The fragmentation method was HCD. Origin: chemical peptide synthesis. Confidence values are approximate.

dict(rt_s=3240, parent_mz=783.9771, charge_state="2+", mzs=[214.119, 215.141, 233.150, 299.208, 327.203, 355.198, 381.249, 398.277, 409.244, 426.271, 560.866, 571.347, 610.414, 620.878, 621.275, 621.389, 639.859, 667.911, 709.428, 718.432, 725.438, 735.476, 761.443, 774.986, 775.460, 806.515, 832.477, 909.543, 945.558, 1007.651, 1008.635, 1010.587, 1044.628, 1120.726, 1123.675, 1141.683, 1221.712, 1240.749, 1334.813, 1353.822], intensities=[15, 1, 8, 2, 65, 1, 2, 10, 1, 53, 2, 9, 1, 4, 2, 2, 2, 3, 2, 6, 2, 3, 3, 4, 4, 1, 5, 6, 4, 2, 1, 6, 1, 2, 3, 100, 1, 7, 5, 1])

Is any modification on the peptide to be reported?
Modifications to report: none.

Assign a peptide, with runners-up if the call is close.
VNIVPVIAKADTLTL
Probability: 0.99
Alternatives: none close

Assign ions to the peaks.
ion	m/z
b2	214.119
y2-H2O	215.141
y2	233.150
a3	299.208
b3	327.203
PVIA internal	381.249
a4	398.277
b4-NH3	409.244
b4	426.271
y11++	571.347
y12++	620.878
b13++	667.911
b14-H2O++	709.428
b14++	718.432
y14-H2O++	725.438
b7	735.476
y7	761.443
prec-NH3++	775.460
b8	806.515
y8	832.477
y9	945.558
y10	1044.628
y11-H2O	1123.675
y11	1141.683
b12	1221.712
y12	1240.749
b13	1334.813
y13	1353.822

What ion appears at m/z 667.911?
m/z 667.911 is due to b13++, that is, the first 13 residues (VNIVPVIAKADTL), charge 2+.